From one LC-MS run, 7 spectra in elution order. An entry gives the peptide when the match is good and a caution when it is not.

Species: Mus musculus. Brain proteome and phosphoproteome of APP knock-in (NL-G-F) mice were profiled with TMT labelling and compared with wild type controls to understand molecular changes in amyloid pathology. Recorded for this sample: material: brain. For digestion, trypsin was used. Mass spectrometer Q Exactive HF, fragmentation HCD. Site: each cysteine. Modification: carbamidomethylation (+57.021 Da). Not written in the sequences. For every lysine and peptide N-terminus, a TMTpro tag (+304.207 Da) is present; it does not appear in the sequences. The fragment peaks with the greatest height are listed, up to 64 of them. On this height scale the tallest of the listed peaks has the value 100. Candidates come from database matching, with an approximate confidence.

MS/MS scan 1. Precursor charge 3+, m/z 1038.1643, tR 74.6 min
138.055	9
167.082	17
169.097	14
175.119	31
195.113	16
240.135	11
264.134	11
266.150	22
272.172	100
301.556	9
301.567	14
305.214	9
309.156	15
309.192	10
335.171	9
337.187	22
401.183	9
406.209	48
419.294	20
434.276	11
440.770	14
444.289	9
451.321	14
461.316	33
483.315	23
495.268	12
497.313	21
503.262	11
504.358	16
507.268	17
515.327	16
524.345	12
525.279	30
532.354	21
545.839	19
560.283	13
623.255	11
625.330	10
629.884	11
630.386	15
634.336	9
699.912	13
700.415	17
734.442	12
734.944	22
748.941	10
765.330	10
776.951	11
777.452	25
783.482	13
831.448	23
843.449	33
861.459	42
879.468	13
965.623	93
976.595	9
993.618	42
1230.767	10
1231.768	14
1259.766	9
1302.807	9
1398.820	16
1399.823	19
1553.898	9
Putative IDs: {"RAPPGPLPPAAS(+79.97)PGPPAAS(+79.97)PPAAPSS(+79.97)PR": 0.90, "RAPPGPLPPAAS(+79.97)PGPPAAS(+79.97)PPAAPS(+79.97)SPR": 0.05}
Chemical formula: C123[13C]7H210N35[15N]2O45P3; Bonds covered: 11 of 27; Residues whose order the peaks leave open: P3-G5, P9-A10, A11-P21, P24-S26
Assigned peaks, assuming the first:
138.055	9	unassigned
167.082	17	unassigned
169.097	14	unassigned
175.119	31	y1
195.113	16	unassigned
240.135	11	PAA internal
264.134	11	unassigned
266.150	22	APP internal
272.172	100	y2
301.556	9	unassigned
301.567	14	unassigned
305.214	9	cleaved tag
309.156	15	unassigned
309.192	10	unassigned
335.171	9	unassigned
337.187	22	PPAA internal
401.183	9	unassigned
406.209	48	unassigned
419.294	20	unassigned
434.276	11	unassigned
440.770	14	b6++
444.289	9	unassigned
451.321	14	unassigned
461.316	33	b1
483.315	23	unassigned
495.268	12	unassigned
497.313	21	b7++
503.262	11	unassigned
504.358	16	a2
507.268	17	unassigned
515.327	16	b2-NH3
524.345	12	unassigned
525.279	30	y5-H3PO4
532.354	21	b2
545.839	19	b8++
560.283	13	unassigned
623.255	11	y5
625.330	10	unassigned
629.884	11	b10++
630.386	15	b10++ M+1
634.336	9	unassigned
699.912	13	b12-H3PO4++
700.415	17	b12-H3PO4++ M+1
734.442	12	unassigned
734.944	22	unassigned
748.941	10	unassigned
765.330	10	y7
776.951	11	b14-H3PO4++
777.452	25	unassigned
783.482	13	b5
831.448	23	unassigned
843.449	33	unassigned
861.459	42	y9-H3PO4
879.468	13	unassigned
965.623	93	a7
976.595	9	b7-NH3
993.618	42	b7
1230.767	10	unassigned
1231.768	14	unassigned
1259.766	9	unassigned
1302.807	9	unassigned
1398.820	16	b12-H3PO4
1399.823	19	b12-H3PO4 M+1
1553.898	9	unassigned

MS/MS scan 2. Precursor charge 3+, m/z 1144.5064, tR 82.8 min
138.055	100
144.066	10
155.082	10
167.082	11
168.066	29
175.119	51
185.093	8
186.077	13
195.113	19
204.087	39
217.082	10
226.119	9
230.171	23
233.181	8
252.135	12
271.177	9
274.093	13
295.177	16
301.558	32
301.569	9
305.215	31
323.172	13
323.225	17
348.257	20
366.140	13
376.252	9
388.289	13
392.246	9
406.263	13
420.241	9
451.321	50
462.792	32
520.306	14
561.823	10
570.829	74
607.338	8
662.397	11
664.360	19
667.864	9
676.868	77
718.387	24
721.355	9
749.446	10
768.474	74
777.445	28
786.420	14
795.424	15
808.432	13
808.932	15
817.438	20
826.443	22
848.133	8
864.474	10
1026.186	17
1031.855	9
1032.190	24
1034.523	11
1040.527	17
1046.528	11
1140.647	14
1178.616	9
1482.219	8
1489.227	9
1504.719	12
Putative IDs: {"TNSGISS(+79.97)ASGGS(+79.97)TEPTT(+79.97)PDSERPAQALLR": 0.25, "TNSGISS(+79.97)AS(+79.97)GGSTEPTT(+79.97)PDSERPAQALLR": 0.20, "TNSGISS(+79.97)ASGGST(+79.97)EPTT(+79.97)PDSERPAQALLR": 0.20, "something unlisted": 0.35}
Assigned peaks, assuming the first:
138.055	100	unassigned
144.066	10	unassigned
155.082	10	unassigned
167.082	11	unassigned
168.066	29	unassigned
175.119	51	y1
185.093	8	unassigned
186.077	13	unassigned
195.113	19	unassigned
204.087	39	unassigned
217.082	10	unassigned
226.119	9	unassigned
230.171	23	unassigned
233.181	8	unassigned
252.135	12	unassigned
271.177	9	y2-NH3
274.093	13	unassigned
295.177	16	unassigned
301.558	32	unassigned
301.569	9	unassigned
305.215	31	cleaved tag
323.172	13	unassigned
323.225	17	unassigned
348.257	20	unassigned
366.140	13	unassigned
376.252	9	unassigned
388.289	13	unassigned
392.246	9	unassigned
406.263	13	b1
420.241	9	unassigned
451.321	50	unassigned
462.792	32	y8++
520.306	14	b2
561.823	10	y10-H2O++
570.829	74	y10++
607.338	8	b3
662.397	11	unassigned
664.360	19	b4
667.864	9	y12-H2O++
676.868	77	y12++
718.387	24	y13-H3PO4++
721.355	9	unassigned
749.446	10	a5
768.474	74	y7
777.445	28	b5
786.420	14	unassigned
795.424	15	unassigned
808.432	13	unassigned
808.932	15	unassigned
817.438	20	y15-H3PO4++
826.443	22	unassigned
848.133	8	unassigned
864.474	10	b6
1026.186	17	unassigned
1031.855	9	unassigned
1032.190	24	unassigned
1034.523	11	unassigned
1040.527	17	unassigned
1046.528	11	unassigned
1140.647	14	y10
1178.616	9	unassigned
1482.219	8	unassigned
1489.227	9	unassigned
1504.719	12	unassigned

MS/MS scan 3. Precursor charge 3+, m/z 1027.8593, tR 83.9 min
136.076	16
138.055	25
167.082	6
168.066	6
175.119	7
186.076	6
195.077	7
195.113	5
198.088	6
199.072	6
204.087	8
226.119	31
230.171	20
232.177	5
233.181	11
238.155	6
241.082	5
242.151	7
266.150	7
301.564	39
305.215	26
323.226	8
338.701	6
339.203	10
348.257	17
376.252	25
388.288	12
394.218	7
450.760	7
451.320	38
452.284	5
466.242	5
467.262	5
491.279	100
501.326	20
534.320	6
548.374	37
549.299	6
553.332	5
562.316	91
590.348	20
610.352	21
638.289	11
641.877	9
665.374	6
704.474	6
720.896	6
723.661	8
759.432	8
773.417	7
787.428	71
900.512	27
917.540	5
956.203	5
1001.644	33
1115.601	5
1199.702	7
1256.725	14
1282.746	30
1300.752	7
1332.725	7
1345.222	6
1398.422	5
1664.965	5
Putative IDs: {"ADAPQIQSSTS(+79.97)LVTS(+79.97)EPVTRPK with an M+1 precursor": 0.25, "ADAPQIQSS(+79.97)TSLVTS(+79.97)EPVTRPK with an M+1 precursor": 0.20, "ADAPQIQSST(+79.97)SLVTS(+79.97)EPVTRPK with an M+1 precursor": 0.15, "ADAPQIQS(+79.97)STSLVTS(+79.97)EPVTRPK with an M+1 precursor": 0.15, "something unlisted": 0.25}
Assigned peaks, assuming the first:
136.076	16	unassigned
138.055	25	unassigned
167.082	6	unassigned
168.066	6	unassigned
175.119	7	unassigned
186.076	6	unassigned
195.077	7	unassigned
195.113	5	unassigned
198.088	6	unassigned
199.072	6	unassigned
204.087	8	unassigned
226.119	31	PQ internal
230.171	20	unassigned
232.177	5	unassigned
233.181	11	unassigned
238.155	6	unassigned
241.082	5	unassigned
242.151	7	QI internal
266.150	7	unassigned
301.564	39	unassigned
305.215	26	cleaved tag
323.226	8	unassigned
338.701	6	unassigned
339.203	10	PQI internal
348.257	17	a1
376.252	25	b1
388.288	12	unassigned
394.218	7	unassigned
450.760	7	unassigned
451.320	38	y1
452.284	5	unassigned
466.242	5	unassigned
467.262	5	PQIQ internal
491.279	100	b2
501.326	20	y6++
534.320	6	a3
548.374	37	y2
549.299	6	unassigned
553.332	5	unassigned
562.316	91	b3
590.348	20	unassigned
610.352	21	unassigned
638.289	11	unassigned
641.877	9	unassigned
665.374	6	unassigned
704.474	6	y3
720.896	6	unassigned
723.661	8	unassigned
759.432	8	a5
773.417	7	unassigned
787.428	71	b5
900.512	27	b6
917.540	5	unassigned
956.203	5	unassigned
1001.644	33	y6
1115.601	5	b8
1199.702	7	y8-H3PO4
1256.725	14	unassigned
1282.746	30	unassigned
1300.752	7	y9-H3PO4
1332.725	7	unassigned
1345.222	6	unassigned
1398.422	5	unassigned
1664.965	5	unassigned

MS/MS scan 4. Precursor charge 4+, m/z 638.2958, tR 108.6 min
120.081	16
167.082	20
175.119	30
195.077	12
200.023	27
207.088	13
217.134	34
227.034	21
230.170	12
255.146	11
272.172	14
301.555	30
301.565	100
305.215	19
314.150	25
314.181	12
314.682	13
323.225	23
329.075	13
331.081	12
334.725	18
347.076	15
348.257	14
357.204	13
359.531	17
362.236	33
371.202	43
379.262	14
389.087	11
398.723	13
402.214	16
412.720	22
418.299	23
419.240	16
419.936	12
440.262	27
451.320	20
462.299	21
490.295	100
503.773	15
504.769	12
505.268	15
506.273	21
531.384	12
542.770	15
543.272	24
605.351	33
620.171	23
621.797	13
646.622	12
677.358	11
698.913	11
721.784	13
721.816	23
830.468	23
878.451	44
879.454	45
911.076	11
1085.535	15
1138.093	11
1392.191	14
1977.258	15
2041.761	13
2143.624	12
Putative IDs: {"GQHNT(+79.97)LSPFHS(+79.97)PFQSPFR with an M+2 precursor": 0.55, "GQHNTLS(+79.97)PFHS(+79.97)PFQSPFR with an M+2 precursor": 0.30, "GQHNT(+79.97)LS(+79.97)PFHSPFQSPFR with an M+2 precursor": 0.05}
Assigned peaks, assuming the first:
120.081	16	F immonium
167.082	20	unassigned
175.119	30	y1
195.077	12	unassigned
200.023	27	unassigned
207.088	13	unassigned
217.134	34	unassigned
227.034	21	unassigned
230.170	12	unassigned
255.146	11	unassigned
272.172	14	unassigned
301.555	30	unassigned
301.565	100	unassigned
305.215	19	cleaved tag
314.150	25	unassigned
314.181	12	b3++
314.682	13	b3++ M+1
323.225	23	unassigned
329.075	13	unassigned
331.081	12	unassigned
334.725	18	unassigned
347.076	15	unassigned
348.257	14	unassigned
357.204	13	unassigned
359.531	17	unassigned
362.236	33	b1
371.202	43	b4++
379.262	14	unassigned
389.087	11	unassigned
398.723	13	unassigned
402.214	16	y3-NH3
412.720	22	b5-H3PO4++
418.299	23	unassigned
419.240	16	y3
419.936	12	unassigned
440.262	27	unassigned
451.320	20	unassigned
462.299	21	a2
490.295	100	b2
503.773	15	unassigned
504.769	12	unassigned
505.268	15	unassigned
506.273	21	y4
531.384	12	unassigned
542.770	15	y9-H3PO4++
543.272	24	y9-H3PO4++ M+1
605.351	33	unassigned
620.171	23	unassigned
621.797	13	unassigned
646.622	12	unassigned
677.358	11	unassigned
698.913	11	unassigned
721.784	13	unassigned
721.816	23	unassigned
830.468	23	unassigned
878.451	44	y7
879.454	45	y7 M+1
911.076	11	unassigned
1085.535	15	unassigned
1138.093	11	unassigned
1392.191	14	unassigned
1977.258	15	unassigned
2041.761	13	unassigned
2143.624	12	unassigned

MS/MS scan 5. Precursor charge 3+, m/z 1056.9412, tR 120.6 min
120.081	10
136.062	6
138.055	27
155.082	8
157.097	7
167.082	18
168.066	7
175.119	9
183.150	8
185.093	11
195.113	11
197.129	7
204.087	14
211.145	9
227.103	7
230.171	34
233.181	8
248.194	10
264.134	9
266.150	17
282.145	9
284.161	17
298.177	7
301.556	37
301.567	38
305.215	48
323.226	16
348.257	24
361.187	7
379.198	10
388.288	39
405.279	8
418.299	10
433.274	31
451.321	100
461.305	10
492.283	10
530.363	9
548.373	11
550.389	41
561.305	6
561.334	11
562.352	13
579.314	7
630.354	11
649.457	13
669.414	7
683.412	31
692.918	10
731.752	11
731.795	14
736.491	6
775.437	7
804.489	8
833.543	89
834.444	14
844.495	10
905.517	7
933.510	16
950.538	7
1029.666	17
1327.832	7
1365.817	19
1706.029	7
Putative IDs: {"QQS(+79.97)FGVKPPPSPLSPVPSVVK with an M+1 precursor": 0.99}
Chemical formula: C125[13C]21H239N28[15N]6O40P; Bonds covered: 9 of 20; Residues whose order the peaks leave open: S3-P8, P9-S14, P15-V16
Assigned peaks:
120.081	10	F immonium
136.062	6	unassigned
138.055	27	unassigned
155.082	8	unassigned
157.097	7	GV internal
167.082	18	PS-H2O internal
168.066	7	unassigned
175.119	9	unassigned
183.150	8	PL-CO internal
185.093	11	PS internal
195.113	11	PP internal
197.129	7	PV internal
204.087	14	unassigned
211.145	9	PL internal
227.103	7	unassigned
230.171	34	unassigned
233.181	8	unassigned
248.194	10	unassigned
264.134	9	PPS-H2O internal
266.150	17	SPV-H2O internal
282.145	9	PPS internal
284.161	17	SPV internal
298.177	7	SPL internal
301.556	37	unassigned
301.567	38	unassigned
305.215	48	cleaved tag
323.226	16	unassigned
348.257	24	unassigned
361.187	7	unassigned
379.198	10	PPPS internal
388.288	39	unassigned
405.279	8	a1
418.299	10	unassigned
433.274	31	b1
451.321	100	y1
461.305	10	unassigned
492.283	10	PPSPL internal
530.363	9	KP internal
548.373	11	unassigned
550.389	41	y2
561.305	6	unassigned
561.334	11	b2
562.352	13	unassigned
579.314	7	PPSPLS internal
630.354	11	b3-H3PO4
649.457	13	y3
669.414	7	unassigned
683.412	31	b7-H3PO4++
692.918	10	unassigned
731.752	11	unassigned
731.795	14	unassigned
736.491	6	y4
775.437	7	unassigned
804.489	8	y13++
833.543	89	y5
834.444	14	b5-H3PO4
844.495	10	unassigned
905.517	7	unassigned
933.510	16	b6-H3PO4
950.538	7	unassigned
1029.666	17	y7
1327.832	7	unassigned
1365.817	19	b7-H3PO4
1706.029	7	unassigned

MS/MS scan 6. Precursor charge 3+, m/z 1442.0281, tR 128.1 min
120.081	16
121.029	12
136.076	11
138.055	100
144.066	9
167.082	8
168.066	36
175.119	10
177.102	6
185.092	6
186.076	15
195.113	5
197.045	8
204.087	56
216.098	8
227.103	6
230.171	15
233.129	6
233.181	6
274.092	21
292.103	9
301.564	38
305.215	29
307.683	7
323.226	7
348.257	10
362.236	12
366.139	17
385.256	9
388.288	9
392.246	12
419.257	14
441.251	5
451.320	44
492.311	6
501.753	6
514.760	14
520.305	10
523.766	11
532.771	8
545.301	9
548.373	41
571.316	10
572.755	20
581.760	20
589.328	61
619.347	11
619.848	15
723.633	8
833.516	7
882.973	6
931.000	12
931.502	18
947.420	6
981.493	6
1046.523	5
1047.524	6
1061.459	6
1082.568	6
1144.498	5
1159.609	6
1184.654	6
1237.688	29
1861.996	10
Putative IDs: {"GGTS(+79.97)PYNTLIAESVGFNPSSPPVFNS(+79.97)PGSYREPK with an M+2 precursor": 0.75, "GGTS(+79.97)PYNTLIAESVGFNPSS(+79.97)PPVFNSPGSYREPK with an M+2 precursor": 0.05, "something unlisted": 0.20}
Assigned peaks, assuming the first:
120.081	16	F immonium
121.029	12	unassigned
136.076	11	Y immonium
138.055	100	unassigned
144.066	9	unassigned
167.082	8	unassigned
168.066	36	unassigned
175.119	10	unassigned
177.102	6	unassigned
185.092	6	unassigned
186.076	15	unassigned
195.113	5	unassigned
197.045	8	unassigned
204.087	56	unassigned
216.098	8	unassigned
227.103	6	unassigned
230.171	15	unassigned
233.129	6	unassigned
233.181	6	unassigned
274.092	21	unassigned
292.103	9	unassigned
301.564	38	unassigned
305.215	29	cleaved tag
307.683	7	unassigned
323.226	7	unassigned
348.257	10	unassigned
362.236	12	b1
366.139	17	unassigned
385.256	9	unassigned
388.288	9	unassigned
392.246	12	unassigned
419.257	14	b2
441.251	5	PPVF internal
451.320	44	y1
492.311	6	a3
501.753	6	unassigned
514.760	14	unassigned
520.305	10	b3
523.766	11	unassigned
532.771	8	unassigned
545.301	9	unassigned
548.373	41	y2
571.316	10	unassigned
572.755	20	unassigned
581.760	20	unassigned
589.328	61	b4-H3PO4
619.347	11	y8++
619.848	15	y8++ M+1
723.633	8	unassigned
833.516	7	y4
882.973	6	unassigned
931.000	12	y14-H3PO4++
931.502	18	y14-H3PO4++ M+1
947.420	6	b6
981.493	6	unassigned
1046.523	5	unassigned
1047.524	6	unassigned
1061.459	6	b7
1082.568	6	unassigned
1144.498	5	b8-H2O
1159.609	6	unassigned
1184.654	6	unassigned
1237.688	29	y8
1861.996	10	unassigned

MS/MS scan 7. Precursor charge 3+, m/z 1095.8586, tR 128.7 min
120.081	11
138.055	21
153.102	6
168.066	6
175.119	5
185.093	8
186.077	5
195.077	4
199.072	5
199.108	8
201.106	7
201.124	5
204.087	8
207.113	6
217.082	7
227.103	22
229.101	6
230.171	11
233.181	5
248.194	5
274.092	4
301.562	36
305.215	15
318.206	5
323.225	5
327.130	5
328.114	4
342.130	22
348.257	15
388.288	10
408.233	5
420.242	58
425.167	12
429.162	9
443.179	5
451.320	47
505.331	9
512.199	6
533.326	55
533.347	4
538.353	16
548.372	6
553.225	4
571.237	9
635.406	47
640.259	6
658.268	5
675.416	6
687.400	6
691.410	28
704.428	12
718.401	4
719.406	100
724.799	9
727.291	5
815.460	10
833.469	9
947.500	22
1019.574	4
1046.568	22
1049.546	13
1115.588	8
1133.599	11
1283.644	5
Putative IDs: {"DLWPMVSPEDTQSLSFSEES(+79.97)PSK with an M+1 precursor": 0.95}
Chemical formula: C129[13C]14H221N28[15N]4O51PS; Bonds covered: 9 of 22; Residues whose order the peaks leave open: P4-M5, P8-S20
Assigned peaks:
120.081	11	F immonium
138.055	21	unassigned
153.102	6	unassigned
168.066	6	unassigned
175.119	5	unassigned
185.093	8	SP internal
186.077	5	unassigned
195.077	4	unassigned
199.072	5	DT-H2O internal
199.108	8	PE-CO internal
201.106	7	PM-CO internal
201.124	5	SL internal
204.087	8	unassigned
207.113	6	unassigned
217.082	7	DT internal
227.103	22	PE internal
229.101	6	PM internal
230.171	11	unassigned
233.181	5	unassigned
248.194	5	unassigned
274.092	4	unassigned
301.562	36	unassigned
305.215	15	cleaved tag
318.206	5	y3++
323.225	5	unassigned
327.130	5	unassigned
328.114	4	unassigned
342.130	22	PED internal
348.257	15	unassigned
388.288	10	unassigned
408.233	5	unassigned
420.242	58	b1
425.167	12	unassigned
429.162	9	SPED internal
443.179	5	PEDT internal
451.320	47	y1
505.331	9	a2
512.199	6	unassigned
533.326	55	b2
533.347	4	unassigned
538.353	16	y2
548.372	6	unassigned
553.225	4	unassigned
571.237	9	PEDTQ internal
635.406	47	y3
640.259	6	unassigned
658.268	5	PEDTQS internal
675.416	6	unassigned
687.400	6	unassigned
691.410	28	a3
704.428	12	y4-H3PO4
718.401	4	unassigned
719.406	100	b3
724.799	9	unassigned
727.291	5	unassigned
815.460	10	unassigned
833.469	9	y5-H3PO4
947.500	22	b5
1019.574	4	unassigned
1046.568	22	b6
1049.546	13	y7-H3PO4
1115.588	8	b7-H2O
1133.599	11	b7
1283.644	5	y9-H3PO4